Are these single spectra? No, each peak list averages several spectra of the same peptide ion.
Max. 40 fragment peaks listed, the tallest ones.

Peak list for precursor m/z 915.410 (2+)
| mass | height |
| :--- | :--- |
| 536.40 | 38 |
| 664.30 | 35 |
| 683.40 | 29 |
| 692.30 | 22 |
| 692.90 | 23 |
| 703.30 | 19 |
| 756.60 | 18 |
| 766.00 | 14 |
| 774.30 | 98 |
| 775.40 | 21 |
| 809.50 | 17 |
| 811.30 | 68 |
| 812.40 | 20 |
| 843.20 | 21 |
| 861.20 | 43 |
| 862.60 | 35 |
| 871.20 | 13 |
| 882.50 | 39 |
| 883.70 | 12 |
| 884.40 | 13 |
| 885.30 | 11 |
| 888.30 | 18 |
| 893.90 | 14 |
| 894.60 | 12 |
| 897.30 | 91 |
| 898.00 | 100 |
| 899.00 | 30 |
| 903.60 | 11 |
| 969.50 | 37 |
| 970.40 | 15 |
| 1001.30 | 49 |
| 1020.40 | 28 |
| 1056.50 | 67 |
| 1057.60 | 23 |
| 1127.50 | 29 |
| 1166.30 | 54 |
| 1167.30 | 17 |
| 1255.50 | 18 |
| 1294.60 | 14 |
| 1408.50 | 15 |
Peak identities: 536.40 y(4); 664.30 y(5); 811.30 y(6); 882.50 y(7); 969.50 y(8); 1056.50 y(9); 1127.50 y(10); 1255.50 y(11); 692.30 y(12)++; 766.00 y(13)++; 809.50 y(14)++; 703.30 b(6); 774.30 b(7); 861.20 b(8); 1166.30 b(11); 1294.60 b(12); 1408.50 b(13); 775.40 b(7) 13C; 812.40 y(6) 13C; 970.40 y(8) 13C; 1057.60 y(9) 13C; 1167.30 b(11) 13C
Match: Q(-17.03)TSFQQASSAFQNM(+15.99)QK (0.99)
Modified residues: cyclisation to pyroglutamate on Q1 and oxidation on M14
Theoretical neutral mass: 1828.8050 Da
Source protein: V-type proton ATPase subunit C (vma5, Q9HDW6)
Protein's organism: Schizosaccharomyces pombe
Stretches of unproven order: Q1-T2, M14-K16

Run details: The biological source of the sample is Schizosaccharomyces pombe. Precursor fragmentation: CID. Fragment tolerance: 0.5 m/z.